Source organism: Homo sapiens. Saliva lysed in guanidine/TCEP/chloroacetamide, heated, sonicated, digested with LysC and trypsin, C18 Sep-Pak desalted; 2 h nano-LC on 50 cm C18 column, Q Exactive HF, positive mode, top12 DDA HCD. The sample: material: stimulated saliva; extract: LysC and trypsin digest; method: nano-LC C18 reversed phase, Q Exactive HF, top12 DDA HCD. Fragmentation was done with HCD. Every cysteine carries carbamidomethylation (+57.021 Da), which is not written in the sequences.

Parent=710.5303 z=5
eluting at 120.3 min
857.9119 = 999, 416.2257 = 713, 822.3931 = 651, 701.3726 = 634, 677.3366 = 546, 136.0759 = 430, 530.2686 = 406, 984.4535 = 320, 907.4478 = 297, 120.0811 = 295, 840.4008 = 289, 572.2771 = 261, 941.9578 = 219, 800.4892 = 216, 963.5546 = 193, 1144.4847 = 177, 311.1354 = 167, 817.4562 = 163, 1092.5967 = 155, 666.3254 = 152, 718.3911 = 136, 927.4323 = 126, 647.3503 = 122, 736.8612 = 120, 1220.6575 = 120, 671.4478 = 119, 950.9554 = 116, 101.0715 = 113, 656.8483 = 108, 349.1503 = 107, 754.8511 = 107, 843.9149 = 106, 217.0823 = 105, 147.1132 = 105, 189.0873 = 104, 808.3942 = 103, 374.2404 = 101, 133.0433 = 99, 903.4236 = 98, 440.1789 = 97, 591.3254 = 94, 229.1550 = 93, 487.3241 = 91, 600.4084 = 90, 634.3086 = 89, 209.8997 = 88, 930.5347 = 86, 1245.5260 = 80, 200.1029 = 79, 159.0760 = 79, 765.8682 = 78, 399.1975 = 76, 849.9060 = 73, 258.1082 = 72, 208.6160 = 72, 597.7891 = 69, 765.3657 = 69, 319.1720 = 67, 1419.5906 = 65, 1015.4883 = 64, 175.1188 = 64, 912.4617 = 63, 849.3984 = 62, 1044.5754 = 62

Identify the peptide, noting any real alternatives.
RIYVDAVINHMCGNAVSAGTSSTCGSYFNPGSR
Confidence: 99%
Could also be: none close

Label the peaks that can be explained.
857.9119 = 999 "b15^2+", 416.2257 = 713 "y4", 822.3931 = 651 "b14^2+", 701.3726 = 634 "?", 677.3366 = 546 "y6", 136.0759 = 430 "imm(Y)", 530.2686 = 406 "y5", 984.4535 = 320 "y9", 907.4478 = 297 "b16^2+", 120.0811 = 295 "imm(F)", 840.4008 = 289 "y7", 572.2771 = 261 "b15^3+", 941.9578 = 219 "b17-H2O^2+", 800.4892 = 216 "?", 963.5546 = 193 "?", 1144.4847 = 177 "y10", 311.1354 = 167 "?", 817.4562 = 163 "b7", 1092.5967 = 155 "?", 666.3254 = 152 "?", 718.3911 = 136 "b6", 927.4323 = 126 "y8", 647.3503 = 122 "b5", 736.8612 = 120 "b12^2+", 1220.6575 = 120 "?", 671.4478 = 119 "?", 950.9554 = 116 "b17^2+", 101.0715 = 113 "?", 656.8483 = 108 "b11^2+", 349.1503 = 107 "?", 754.8511 = 107 "?", 843.9149 = 106 "?", 217.0823 = 105 "?", 147.1132 = 105 "?", 189.0873 = 104 "internal TS", 808.3942 = 103 "?", 374.2404 = 101 "?", 133.0433 = 99 "imm(C(cam))", 903.4236 = 98 "?", 440.1789 = 97 "?", 591.3254 = 94 "b10^2+", 229.1550 = 93 "?", 487.3241 = 91 "?", 600.4084 = 90 "?", 634.3086 = 89 "b17^3+", 209.8997 = 88 "?", 930.5347 = 86 "b8", 1245.5260 = 80 "y11", 200.1029 = 79 "y4-NH3^2+", 159.0760 = 79 "internal SA", 765.8682 = 78 "b13^2+ isotope", 399.1975 = 76 "y4-NH3", 849.9060 = 73 "b15-NH3^2+ isotope", 258.1082 = 72 "?", 208.6160 = 72 "y4^2+", 597.7891 = 69 "?", 765.3657 = 69 "b13^2+", 319.1720 = 67 "y3", 1419.5906 = 65 "y13", 1015.4883 = 64 "?", 175.1188 = 64 "y1", 912.4617 = 63 "?", 849.3984 = 62 "b15-NH3^2+", 1044.5754 = 62 "b9"